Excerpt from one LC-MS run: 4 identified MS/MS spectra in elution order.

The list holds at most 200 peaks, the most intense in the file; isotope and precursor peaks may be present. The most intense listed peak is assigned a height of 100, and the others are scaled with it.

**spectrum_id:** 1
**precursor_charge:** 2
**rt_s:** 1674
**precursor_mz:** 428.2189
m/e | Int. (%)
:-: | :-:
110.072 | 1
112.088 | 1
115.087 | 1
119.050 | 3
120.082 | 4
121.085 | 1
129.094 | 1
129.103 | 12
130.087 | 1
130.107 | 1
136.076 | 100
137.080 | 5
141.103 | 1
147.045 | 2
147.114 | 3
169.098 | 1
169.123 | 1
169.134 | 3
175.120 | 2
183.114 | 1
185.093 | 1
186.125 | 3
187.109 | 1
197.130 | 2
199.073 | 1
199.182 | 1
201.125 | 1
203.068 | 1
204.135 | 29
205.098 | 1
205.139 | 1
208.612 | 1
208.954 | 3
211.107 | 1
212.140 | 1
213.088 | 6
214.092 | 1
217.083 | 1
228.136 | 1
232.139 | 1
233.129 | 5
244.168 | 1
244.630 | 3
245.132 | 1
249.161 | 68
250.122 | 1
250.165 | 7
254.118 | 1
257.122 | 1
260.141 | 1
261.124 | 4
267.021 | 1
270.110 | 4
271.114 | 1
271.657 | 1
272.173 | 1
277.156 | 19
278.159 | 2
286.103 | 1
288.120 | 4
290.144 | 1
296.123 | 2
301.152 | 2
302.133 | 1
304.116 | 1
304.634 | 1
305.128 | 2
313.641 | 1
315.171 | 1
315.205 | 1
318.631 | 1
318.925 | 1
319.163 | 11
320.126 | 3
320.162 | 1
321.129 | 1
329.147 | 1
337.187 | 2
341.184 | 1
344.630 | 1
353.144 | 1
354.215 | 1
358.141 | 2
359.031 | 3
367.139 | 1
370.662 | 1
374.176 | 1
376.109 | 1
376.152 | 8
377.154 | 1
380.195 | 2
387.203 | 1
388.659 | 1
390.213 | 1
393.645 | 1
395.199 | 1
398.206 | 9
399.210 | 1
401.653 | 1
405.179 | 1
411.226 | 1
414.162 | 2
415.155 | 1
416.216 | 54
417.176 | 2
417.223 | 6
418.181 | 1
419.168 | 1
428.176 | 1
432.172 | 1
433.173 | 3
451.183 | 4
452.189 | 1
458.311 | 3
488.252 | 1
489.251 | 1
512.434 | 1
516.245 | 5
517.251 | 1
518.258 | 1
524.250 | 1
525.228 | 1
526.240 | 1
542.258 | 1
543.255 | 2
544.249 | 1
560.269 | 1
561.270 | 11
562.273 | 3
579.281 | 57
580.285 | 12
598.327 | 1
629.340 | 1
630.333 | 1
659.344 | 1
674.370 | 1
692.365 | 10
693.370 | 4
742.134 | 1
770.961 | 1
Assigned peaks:
147.114 y1+
204.135 y2+
319.163 y3+
416.216 y4+
208.612 y4++
579.281 y5+
290.144 y5++
692.365 y6+
277.156 b2+
129.103 y1-H2O+
130.087 y1-NH3+
186.125 y2-H2O+
187.109 y2-NH3+
301.152 y3-H2O+
302.133 y3-NH3+
398.206 y4-H2O+
561.270 y5-H2O+
249.161 a2+
185.093 int PD-CO
213.088 int PD
233.129 int YP-CO
261.124 int YP
270.110 int PDG
376.152 int YPD
433.173 int YPDG
136.076 immonium Y
130.107 y1-H2O+ 13C
137.080 immonium Y 13C
205.139 y2+ 13C
214.092 int PD 13C
250.165 a2+ 13C
271.114 int PDG 13C
278.159 b2+ 13C
377.154 int YPD 13C
399.210 y4-H2O+ 13C
417.223 y4+ 13C
562.273 y5-H2O+ 13C
580.285 y5+ 13C
693.370 y6+ 13C
Assignment: YLYPDGK
Match probability: 99%
Not ruled out: -
Protein match: E3 ubiquitin-protein ligase CBL-C (CBLC, Q9ULV8) | Protein's organism: Homo sapiens

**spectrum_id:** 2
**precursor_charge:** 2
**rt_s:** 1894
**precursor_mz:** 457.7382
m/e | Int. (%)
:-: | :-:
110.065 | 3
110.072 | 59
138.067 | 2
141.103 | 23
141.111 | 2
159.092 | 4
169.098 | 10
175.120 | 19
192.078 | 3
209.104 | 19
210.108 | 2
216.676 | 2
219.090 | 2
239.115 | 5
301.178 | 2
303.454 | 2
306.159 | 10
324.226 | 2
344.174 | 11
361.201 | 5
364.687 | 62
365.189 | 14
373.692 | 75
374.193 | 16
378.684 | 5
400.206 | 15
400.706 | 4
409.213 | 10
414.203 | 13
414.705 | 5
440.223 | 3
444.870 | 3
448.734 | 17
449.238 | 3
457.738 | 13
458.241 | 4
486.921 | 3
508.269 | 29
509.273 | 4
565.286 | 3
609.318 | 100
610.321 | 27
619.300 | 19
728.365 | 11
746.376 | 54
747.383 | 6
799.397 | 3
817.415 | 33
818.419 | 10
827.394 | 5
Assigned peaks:
175.120 y1+
361.201 y2+
508.269 y3+
609.318 y4+
746.376 y5+
373.692 y5++
817.415 y6+
409.213 y6++
169.098 b2+
306.159 b3+
344.174 y2-NH3+
728.365 y5-H2O+
364.687 y5-H2O++
799.397 y6-H2O+
400.206 y6-H2O++
141.103 a2+
448.734 p-H2O++
457.738 p++
209.104 int AH
239.115 int HT
110.072 immonium H
159.092 immonium W
210.108 int AH 13C
365.189 y5-H2O++ 13C
374.193 y5++ 13C
400.706 y6-H2O++ 13C
449.238 p-H2O++ 13C
458.241 p++ 13C
509.273 y3+ 13C
610.321 y4+ 13C
747.383 y5+ 13C
818.419 y6+ 13C
Assignment: PAHTFWR
Match probability: 99%
Not ruled out: -
Protein match: E3 ubiquitin-protein ligase CBL-C (CBLC, Q9ULV8) | Protein's organism: Homo sapiens

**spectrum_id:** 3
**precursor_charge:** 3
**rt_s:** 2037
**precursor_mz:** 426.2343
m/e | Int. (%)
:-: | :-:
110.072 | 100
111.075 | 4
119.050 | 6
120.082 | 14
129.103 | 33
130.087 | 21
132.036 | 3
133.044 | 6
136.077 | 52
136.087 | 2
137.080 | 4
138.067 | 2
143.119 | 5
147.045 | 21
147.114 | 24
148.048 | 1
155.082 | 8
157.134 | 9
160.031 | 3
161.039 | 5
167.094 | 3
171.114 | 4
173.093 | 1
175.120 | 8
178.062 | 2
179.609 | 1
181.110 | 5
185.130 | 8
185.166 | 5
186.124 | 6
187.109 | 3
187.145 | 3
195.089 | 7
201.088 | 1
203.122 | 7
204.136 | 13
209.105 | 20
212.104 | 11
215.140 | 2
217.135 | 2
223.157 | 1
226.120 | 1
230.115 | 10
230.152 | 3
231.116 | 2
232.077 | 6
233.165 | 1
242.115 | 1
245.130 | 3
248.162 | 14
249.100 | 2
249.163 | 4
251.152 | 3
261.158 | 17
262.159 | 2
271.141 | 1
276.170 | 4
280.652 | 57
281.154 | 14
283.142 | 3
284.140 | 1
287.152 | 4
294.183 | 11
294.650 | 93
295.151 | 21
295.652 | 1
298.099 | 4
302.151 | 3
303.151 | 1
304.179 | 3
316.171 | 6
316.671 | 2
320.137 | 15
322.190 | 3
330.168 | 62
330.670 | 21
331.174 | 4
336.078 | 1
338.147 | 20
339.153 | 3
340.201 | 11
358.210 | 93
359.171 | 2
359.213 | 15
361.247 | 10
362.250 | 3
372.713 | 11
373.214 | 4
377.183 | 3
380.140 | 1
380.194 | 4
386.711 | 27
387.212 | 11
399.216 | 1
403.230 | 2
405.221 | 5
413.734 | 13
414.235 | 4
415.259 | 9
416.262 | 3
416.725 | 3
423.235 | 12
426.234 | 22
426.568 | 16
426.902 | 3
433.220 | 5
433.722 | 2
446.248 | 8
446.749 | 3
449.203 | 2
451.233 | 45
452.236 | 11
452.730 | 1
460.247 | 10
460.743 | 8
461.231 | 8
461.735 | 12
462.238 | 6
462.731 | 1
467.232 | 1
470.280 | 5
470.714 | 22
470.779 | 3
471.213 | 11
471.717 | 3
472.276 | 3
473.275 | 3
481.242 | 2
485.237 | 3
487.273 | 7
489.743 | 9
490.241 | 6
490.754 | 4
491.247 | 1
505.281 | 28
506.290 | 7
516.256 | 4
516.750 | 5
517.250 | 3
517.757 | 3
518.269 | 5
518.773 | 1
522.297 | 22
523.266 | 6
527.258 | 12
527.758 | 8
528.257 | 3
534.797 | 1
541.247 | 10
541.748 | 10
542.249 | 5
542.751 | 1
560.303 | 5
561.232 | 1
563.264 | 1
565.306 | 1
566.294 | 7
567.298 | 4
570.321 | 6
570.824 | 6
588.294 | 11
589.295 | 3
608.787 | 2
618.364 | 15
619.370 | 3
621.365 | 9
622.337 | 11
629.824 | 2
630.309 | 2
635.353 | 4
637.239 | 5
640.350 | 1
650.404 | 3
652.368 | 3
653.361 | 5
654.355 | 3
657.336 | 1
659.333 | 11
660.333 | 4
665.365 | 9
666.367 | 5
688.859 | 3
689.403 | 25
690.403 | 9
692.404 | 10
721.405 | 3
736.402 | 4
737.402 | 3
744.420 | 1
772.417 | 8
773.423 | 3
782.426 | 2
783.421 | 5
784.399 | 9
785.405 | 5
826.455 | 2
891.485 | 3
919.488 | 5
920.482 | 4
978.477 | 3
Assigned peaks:
147.114 y1+
204.136 y2+
261.158 y3+
358.210 y4+
179.609 y4++
505.281 y5+
618.364 y6+
689.403 y7+
826.455 y8+
413.734 y8++
470.280 y9++
534.797 y10++
570.321 y11++
209.105 b2+
338.147 b3+
451.233 b4+
226.120 b4++
588.294 b5+
294.650 b5++
659.333 b6+
330.168 b6++
772.417 b7+
386.711 b7++
919.488 b8+
460.247 b8++
129.103 y1-H2O+
130.087 y1-NH3+
186.124 y2-H2O+
187.109 y2-NH3+
340.201 y4-H2O+
405.221 y8-NH3++
320.137 b3-H2O+
433.220 b4-H2O+
181.110 a2+
423.235 a4+
744.420 a7+
891.485 a8+
426.234 p+++
155.082 int PG
157.134 int AL-CO
173.093 int AE-CO
185.130 int AL
201.088 int AE
212.104 int PGG
217.135 int FP-CO
223.157 int LH-CO
245.130 int FP
251.152 int LH
302.151 int FPG
322.190 int LHA
359.171 int FPGG
380.194 int ELH
110.072 immonium H
120.082 immonium F
111.075 immonium H 13C
262.159 y3+ 13C
295.151 b5++ 13C
295.652 b5++ 13C2
303.151 int FPG 13C
330.670 b6++ 13C
331.174 b6++ 13C2
339.153 b3+ 13C
359.213 y4+ 13C
387.212 b7++ 13C
414.235 y8++ 13C
426.568 p+++ 13C
426.902 p+++ 13C2
452.236 b4+ 13C
470.779 y9++ 13C
570.824 y11++ 13C
589.295 b5+ 13C
619.370 y6+ 13C
660.333 b6+ 13C
690.403 y7+ 13C
773.423 b7+ 13C
Assignment: HAELHALFPGGK
Match probability: 99%
Not ruled out: -
Protein match: E3 ubiquitin-protein ligase CBL-C (CBLC, Q9ULV8) | Protein's organism: Homo sapiens

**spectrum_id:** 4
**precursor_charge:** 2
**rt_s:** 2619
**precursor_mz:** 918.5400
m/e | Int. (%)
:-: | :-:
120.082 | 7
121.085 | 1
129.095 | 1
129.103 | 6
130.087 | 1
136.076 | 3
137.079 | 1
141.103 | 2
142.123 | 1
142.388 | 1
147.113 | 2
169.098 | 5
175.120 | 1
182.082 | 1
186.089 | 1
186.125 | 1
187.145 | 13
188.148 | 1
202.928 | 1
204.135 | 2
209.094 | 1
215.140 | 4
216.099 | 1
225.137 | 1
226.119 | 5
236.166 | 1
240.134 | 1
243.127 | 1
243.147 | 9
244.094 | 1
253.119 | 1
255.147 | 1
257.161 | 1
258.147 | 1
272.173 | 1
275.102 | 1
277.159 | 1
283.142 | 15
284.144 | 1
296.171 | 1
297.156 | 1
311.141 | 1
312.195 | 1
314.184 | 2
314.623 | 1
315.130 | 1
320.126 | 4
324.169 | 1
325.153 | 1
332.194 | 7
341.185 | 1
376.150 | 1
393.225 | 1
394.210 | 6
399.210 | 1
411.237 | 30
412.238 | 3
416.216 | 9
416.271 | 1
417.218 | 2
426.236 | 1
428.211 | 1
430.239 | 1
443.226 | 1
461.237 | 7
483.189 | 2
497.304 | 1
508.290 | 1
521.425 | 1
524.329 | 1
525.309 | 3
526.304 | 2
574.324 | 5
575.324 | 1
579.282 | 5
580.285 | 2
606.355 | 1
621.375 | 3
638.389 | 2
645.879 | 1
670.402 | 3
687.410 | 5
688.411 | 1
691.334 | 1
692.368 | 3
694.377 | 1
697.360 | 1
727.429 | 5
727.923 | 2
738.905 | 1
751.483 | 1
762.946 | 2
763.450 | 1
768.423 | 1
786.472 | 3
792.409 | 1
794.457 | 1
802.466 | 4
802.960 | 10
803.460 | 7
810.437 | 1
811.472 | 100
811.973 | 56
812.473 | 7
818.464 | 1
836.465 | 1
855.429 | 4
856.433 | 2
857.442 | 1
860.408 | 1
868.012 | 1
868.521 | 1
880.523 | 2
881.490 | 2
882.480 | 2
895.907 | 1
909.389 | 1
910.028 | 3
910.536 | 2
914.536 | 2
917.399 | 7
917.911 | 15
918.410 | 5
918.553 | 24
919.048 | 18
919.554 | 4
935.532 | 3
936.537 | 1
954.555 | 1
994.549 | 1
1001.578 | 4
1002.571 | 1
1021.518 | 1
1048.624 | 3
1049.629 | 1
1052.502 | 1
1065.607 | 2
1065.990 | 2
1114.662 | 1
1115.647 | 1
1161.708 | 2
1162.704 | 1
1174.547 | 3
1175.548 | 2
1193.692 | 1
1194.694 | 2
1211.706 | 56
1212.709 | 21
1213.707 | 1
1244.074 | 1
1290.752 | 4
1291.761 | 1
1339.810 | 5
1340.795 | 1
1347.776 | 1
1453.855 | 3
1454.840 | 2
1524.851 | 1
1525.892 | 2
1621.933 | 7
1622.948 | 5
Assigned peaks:
147.113 y1+
332.194 y3+
461.237 y4+
574.324 y5+
687.410 y6+
786.472 y7+
914.536 y8+
1001.578 y9+
1114.662 y10+
1211.706 y11+
606.355 y11++
1339.810 y12+
670.402 y12++
1453.855 y13+
727.429 y13++
762.946 y14++
1621.933 y15+
811.472 y15++
868.012 y16++
215.140 b2+
312.195 b3+
129.103 y1-H2O+
130.087 y1-NH3+
257.161 y2-H2O+
258.147 y2-NH3+
314.184 y3-H2O+
443.226 y4-H2O+
1193.692 y11-H2O+
1194.694 y11-NH3+
802.466 y15-H2O++
802.960 y15-NH3++
836.465 b16-H2O++
187.145 a2+
910.028 p-NH3++
141.103 int PA-CO
169.098 int PA
186.089 int AN
216.099 int SQ
243.147 int NK
283.142 int PAN
315.130 int EGQ
411.237 int PANK
426.236 int PLSQ
508.290 int PANKP
525.309 int PLSQV
621.375 int PANKPL
638.389 int PLSQVL
188.148 a2+ 13C
284.144 int PAN 13C
412.238 int PANK 13C
575.324 y5+ 13C
688.411 y6+ 13C
763.450 y14++ 13C
803.460 y15-NH3++ 13C
811.973 y15++ 13C
812.473 y15++ 13C2
868.521 y16++ 13C
910.536 p-NH3++ 13C
1212.709 y11+ 13C
1213.707 y11+ 13C2
1622.948 y15+ 13C
Assignment: TIPANKPLSQVLLEGQK
Match probability: 99%
Not ruled out: -
Protein match: E3 ubiquitin-protein ligase CBL-C (CBLC, Q9ULV8) | Protein's organism: Homo sapiens

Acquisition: organism=Homo sapiens. Precursor fragmentation: HCD.